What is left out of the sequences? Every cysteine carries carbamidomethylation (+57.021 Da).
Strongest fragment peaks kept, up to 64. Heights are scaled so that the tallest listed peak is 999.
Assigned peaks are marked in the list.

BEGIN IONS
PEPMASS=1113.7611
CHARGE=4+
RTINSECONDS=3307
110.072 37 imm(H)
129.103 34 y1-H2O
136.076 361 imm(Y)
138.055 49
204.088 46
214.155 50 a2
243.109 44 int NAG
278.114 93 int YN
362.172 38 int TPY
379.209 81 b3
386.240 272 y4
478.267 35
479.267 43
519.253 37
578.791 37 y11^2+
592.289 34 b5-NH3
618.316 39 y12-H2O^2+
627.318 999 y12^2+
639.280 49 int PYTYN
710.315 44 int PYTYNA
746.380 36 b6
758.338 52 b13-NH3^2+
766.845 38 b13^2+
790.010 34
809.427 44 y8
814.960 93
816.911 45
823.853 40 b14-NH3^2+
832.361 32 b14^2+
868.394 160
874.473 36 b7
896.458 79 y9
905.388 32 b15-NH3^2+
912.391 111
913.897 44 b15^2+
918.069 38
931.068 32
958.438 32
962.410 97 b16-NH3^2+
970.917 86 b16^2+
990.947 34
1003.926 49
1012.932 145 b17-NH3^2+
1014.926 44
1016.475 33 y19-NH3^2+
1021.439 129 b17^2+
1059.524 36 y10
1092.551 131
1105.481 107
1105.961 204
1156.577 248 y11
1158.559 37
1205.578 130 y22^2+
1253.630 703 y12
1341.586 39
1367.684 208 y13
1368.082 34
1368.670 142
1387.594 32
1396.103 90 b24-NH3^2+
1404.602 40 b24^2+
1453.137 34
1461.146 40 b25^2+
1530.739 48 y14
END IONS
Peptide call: QIHMVHKPDDDTDMYNTPYTYNAGLYNPPYSAQSHPAAK via the M+1 peak
Posterior probability: 0.90
Modified residues: none
Theoretical neutral mass: 4450.0059 Da
Bond coverage: 17 of 38
Taxon: Homo sapiens
Stretches of unproven order: Q1-H3, M4-H6, P8-D13, P18-G24, A32-H35, P36-K39

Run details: Organism(s): Homo sapiens. Recorded for this sample: material: kidney tissue; method: LC-MS/MS, Q Exactive HF. The proteins underwent trypsin digestion. Ion dissociation was performed by HCD.